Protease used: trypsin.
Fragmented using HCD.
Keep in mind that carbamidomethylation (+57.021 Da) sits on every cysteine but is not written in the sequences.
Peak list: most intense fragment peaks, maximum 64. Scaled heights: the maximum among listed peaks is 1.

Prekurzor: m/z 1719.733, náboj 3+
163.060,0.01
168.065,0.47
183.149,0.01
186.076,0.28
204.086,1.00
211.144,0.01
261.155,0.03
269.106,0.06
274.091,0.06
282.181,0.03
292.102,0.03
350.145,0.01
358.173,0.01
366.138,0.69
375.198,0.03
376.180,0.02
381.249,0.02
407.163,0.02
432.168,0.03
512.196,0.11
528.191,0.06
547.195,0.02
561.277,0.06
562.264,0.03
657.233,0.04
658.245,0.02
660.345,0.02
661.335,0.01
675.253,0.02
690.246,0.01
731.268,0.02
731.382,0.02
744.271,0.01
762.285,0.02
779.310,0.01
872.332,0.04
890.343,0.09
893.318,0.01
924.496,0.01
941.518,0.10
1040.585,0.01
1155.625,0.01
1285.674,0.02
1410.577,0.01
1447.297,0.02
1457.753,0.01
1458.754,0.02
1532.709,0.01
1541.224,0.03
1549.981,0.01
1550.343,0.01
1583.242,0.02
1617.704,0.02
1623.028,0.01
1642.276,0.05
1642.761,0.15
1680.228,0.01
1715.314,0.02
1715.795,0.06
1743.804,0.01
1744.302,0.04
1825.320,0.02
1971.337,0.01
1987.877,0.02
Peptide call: unassigned